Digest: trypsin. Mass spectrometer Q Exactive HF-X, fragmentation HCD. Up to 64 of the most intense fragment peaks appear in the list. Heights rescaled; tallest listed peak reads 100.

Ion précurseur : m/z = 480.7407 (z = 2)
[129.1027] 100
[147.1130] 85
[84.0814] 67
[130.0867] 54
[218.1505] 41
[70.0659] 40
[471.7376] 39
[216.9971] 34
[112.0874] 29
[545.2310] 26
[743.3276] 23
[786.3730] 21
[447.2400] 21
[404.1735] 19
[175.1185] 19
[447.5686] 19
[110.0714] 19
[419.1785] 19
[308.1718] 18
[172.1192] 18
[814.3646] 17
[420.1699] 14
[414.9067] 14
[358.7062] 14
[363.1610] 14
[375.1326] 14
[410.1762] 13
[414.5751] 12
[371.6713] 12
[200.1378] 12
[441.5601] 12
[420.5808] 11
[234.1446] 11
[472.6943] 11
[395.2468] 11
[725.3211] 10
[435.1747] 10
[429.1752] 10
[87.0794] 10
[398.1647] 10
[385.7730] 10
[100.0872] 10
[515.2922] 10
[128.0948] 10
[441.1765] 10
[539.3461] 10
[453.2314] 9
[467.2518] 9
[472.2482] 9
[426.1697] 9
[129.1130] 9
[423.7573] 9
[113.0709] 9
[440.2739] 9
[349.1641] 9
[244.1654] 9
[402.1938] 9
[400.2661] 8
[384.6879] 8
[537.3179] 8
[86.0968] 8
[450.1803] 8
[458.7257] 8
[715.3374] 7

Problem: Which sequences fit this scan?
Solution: (+42.01)-SDRSGPTAK
Confidence: 0.99

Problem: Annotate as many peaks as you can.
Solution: 147.1130 = y1+, 218.1505 = y2+, 358.7062 = y7++, 545.2310 = b5+, 743.3276 = b7+, 814.3646 = b8+, 129.1027 = y1-H2O+, 130.0867 = y1-NH3+, 200.1378 = y2-H2O+, 725.3211 = b7-H2O+, 363.1610 = b7-H2O++, 715.3374 = a7+, 786.3730 = a8+, 471.7376 = prec-H2O++, 70.0659 = imm(P), 84.0814 = imm(K-NH3), 112.0874 = imm(R-NH3), 129.1130 = imm(R)

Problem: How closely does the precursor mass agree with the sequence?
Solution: Against the calculated m/z of 480.7409, the error is -0.4 ppm.

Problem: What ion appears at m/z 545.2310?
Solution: At m/z 545.2310: b5+, corresponding to the first 5 residues (SDRSG), charge 1+.